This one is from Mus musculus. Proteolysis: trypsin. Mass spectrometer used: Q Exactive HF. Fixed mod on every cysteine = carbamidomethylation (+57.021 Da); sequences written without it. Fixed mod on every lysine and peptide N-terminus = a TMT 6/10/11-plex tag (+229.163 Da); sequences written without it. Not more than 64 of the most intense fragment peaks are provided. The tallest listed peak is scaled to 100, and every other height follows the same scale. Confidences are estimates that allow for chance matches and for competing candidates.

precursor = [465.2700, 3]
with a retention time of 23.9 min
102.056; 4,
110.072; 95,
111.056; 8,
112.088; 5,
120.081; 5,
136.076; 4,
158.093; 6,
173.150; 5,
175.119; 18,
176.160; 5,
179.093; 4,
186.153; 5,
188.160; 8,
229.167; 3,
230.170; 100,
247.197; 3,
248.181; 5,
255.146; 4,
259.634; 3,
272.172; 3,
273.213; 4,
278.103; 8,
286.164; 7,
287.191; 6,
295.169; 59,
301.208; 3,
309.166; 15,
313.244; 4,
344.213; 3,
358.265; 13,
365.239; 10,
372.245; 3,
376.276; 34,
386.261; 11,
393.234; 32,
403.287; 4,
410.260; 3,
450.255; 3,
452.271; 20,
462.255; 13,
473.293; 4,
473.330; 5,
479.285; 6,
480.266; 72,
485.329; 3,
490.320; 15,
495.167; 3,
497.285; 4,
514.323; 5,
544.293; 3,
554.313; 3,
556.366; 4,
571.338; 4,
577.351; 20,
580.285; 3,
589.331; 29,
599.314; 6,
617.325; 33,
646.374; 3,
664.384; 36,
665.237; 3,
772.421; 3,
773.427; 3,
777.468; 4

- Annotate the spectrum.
  imm H = 110.07, imm Y = 136.08, cleaved tag = 230.17, b3^2+ = 309.17, y1-18 = 358.27, a1 = 365.24, y1 = 376.28, b1 = 393.23, a2 = 452.27, b2-18 = 462.26, y2-17 = 473.29, b2 = 480.27, y2 = 490.32, y3 = 577.35, a3 = 589.33, b3-18 = 599.31, b3 = 617.33, y4-18 = 646.37, y4 = 664.38, y5 = 777.47

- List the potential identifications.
  YSHLSSNK
Probability: 99%

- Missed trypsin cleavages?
  None present.

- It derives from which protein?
  Peroxisomal coenzyme A diphosphatase NUDT7 (Nudt7, Q99P30), residues 32 to 39.

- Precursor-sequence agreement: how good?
  Using the theoretical m/z of 465.2662, one obtains an error of +8.2 ppm.

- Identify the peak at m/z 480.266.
  For m/z 480.266, the assignment is b2: the first 2 residues (YS), charge 1+.